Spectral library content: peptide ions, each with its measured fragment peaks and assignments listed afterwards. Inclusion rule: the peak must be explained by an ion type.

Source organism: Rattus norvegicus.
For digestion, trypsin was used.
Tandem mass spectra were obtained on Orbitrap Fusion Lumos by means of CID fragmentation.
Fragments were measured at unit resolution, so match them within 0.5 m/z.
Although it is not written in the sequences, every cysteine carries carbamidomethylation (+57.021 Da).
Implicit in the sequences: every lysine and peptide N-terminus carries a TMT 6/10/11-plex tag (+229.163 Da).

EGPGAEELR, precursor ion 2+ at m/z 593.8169
175.19 36 y_1
271.21 52 y_2-NH3
288.22 543 y_2
331.24 60 a_1
359.28 191 b_1
416.24 93 b_2
417.19 146 y_3
546.19 27 y_4
570.31 58 b_4
571.45 16 b_4 isotope
584.87 214 parent-H2O++
613.27 27 a_5
641.29 130 b_5
742.37 21 a_6
770.33 300 b_6
771.36 129 y_7
828.41 295 y_8
829.31 25 y_8 isotope
871.43 83 a_7
899.41 999 b_7
900.32 51 b_7 isotope
984.50 28 a_8
1012.46 175 b_8
1013.32 24 b_8 isotope
Confidence: 99%